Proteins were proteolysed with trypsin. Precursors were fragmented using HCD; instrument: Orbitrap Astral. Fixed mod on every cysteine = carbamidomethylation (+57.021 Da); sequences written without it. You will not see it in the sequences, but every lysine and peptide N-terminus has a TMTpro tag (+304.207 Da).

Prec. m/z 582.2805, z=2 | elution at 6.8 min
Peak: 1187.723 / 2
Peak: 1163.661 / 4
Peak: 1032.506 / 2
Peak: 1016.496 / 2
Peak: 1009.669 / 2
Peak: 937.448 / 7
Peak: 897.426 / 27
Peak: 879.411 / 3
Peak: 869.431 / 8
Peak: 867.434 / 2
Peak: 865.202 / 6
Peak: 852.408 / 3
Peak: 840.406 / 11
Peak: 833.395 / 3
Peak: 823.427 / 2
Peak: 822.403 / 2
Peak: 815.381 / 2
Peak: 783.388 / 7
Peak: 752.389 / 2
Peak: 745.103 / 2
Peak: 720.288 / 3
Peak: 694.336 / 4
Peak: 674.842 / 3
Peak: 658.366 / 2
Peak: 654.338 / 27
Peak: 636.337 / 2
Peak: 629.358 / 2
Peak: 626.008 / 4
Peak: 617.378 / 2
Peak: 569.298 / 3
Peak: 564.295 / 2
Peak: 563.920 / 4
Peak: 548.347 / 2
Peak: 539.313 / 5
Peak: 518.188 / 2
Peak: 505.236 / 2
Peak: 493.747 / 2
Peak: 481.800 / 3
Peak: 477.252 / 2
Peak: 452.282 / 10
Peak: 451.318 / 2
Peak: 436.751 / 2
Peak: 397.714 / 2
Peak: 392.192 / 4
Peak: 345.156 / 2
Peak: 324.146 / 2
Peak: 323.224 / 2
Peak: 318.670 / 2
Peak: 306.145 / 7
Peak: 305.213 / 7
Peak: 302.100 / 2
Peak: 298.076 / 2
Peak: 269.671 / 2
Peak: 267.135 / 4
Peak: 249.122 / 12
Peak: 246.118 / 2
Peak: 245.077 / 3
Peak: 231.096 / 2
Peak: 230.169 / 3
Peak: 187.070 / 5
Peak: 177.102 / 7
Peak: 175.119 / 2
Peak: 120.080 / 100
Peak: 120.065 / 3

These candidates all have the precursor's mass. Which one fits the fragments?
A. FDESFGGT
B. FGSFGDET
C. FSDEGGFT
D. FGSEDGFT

Choice C, FSDEGGFT. Tally of matched b and y ions: 3 for A, 2 for B, 8 for C and 5 for D.

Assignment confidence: 99%
Fragment matches: 120.065 (y1) | 120.080 (F immonium) | 187.070 (internal-EG) | 245.077 (internal-DE) | 249.122 (y2-H2O) | 267.135 (y2) | 302.100 (internal-DEG) | 305.213 (cleaved tag) | 306.145 (y3-H2O) | 452.282 (b1) | 539.313 (b2) | 636.337 (b3-H2O) | 654.338 (b3) | 783.388 (b4) | 822.403 (b5-H2O) | 840.406 (b5) | 869.431 (a6) | 879.411 (b6-H2O) | 897.426 (b6)